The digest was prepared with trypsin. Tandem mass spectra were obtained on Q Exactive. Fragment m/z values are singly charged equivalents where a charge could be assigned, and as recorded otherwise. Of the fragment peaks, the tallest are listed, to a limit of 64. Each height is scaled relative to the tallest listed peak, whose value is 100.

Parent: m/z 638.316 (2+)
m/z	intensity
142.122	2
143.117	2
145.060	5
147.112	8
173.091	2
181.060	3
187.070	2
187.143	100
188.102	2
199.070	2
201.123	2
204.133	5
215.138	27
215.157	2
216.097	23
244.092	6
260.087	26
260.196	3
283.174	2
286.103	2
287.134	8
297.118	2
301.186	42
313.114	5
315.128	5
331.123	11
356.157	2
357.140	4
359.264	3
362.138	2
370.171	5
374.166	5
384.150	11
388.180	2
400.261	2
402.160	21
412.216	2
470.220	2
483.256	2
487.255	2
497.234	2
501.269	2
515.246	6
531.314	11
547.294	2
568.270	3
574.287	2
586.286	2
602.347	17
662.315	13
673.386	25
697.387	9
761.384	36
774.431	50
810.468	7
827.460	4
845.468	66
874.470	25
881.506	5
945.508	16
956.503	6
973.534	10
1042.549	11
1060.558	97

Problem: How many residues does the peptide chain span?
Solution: Residue count: 13.

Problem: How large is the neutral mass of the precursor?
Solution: 1274.617 Da, where the mass equals 2 times (m/z − 1.00728).

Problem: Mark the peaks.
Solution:
145.060,b2
147.112,y1
204.133,y2
244.092,GDA internal
260.087,b3
283.174,y3-H2O
301.186,y3
313.114,b4-H2O
315.128,GDAA internal
331.123,b4
362.138,VDM[Oxidation] internal
374.166,a5
384.150,b5-H2O
402.160,b5
497.234,b6-H2O
515.246,b6
547.294,y5
586.286,y12-NH3^2
662.315,y6
697.387,y7-CH4SO
761.384,y7
810.468,y8-CH4SO
874.470,y8
881.506,y9-CH4SO
945.508,y9

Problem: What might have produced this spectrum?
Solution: SGDAAIVDM[Oxidation]VPGK, very high, 99%

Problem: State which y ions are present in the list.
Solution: y1, y2, y3, y5, y6, y7, y8 and y9.

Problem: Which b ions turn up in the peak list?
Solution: b2, b3, b4, b5 and b6.

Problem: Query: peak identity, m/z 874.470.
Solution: The signal at m/z 874.470 is annotated y8: the last 8 residues (IVDMVPGK), charge 1+.